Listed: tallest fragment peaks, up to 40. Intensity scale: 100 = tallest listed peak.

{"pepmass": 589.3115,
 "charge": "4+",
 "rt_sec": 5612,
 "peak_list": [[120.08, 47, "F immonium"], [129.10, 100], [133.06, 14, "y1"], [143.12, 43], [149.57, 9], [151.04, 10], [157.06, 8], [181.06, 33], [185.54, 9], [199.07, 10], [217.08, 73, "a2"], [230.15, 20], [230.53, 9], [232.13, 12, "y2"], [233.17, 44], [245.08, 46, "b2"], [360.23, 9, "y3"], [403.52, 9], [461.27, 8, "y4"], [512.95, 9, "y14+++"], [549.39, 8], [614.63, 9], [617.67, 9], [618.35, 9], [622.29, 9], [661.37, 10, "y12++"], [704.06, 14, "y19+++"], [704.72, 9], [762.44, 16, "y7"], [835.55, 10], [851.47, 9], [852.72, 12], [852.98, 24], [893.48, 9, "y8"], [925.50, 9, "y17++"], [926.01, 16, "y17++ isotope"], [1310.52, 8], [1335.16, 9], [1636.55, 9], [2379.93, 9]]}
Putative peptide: DEFIEAIKSAQTKMTTVTKVN (confident)
Molecular formula: C102H172N26O35S
Monoisotopic mass: 2353.2199 Da
Matched intensity: 39%
Source protein: E3 SUMO-protein ligase RanBP2-like (LOC113492734, A0A7E5VD10)
Species: Trichoplusia ni
Observed mass: 2353.217 Da

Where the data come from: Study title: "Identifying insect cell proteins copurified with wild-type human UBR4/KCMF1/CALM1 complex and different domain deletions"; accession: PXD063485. Species of origin: Trichoplusia ni. Recorded for this sample: strain: High Five cells; material: purified recombinant human UBR4/KCMF1/CALM1 complex with copurified insect proteins; extract: HisTrap affinity and size-exclusion purification. Proteins were digested with Asp-N. MS2 spectra: HCD, acquired on Orbitrap Exploris 480.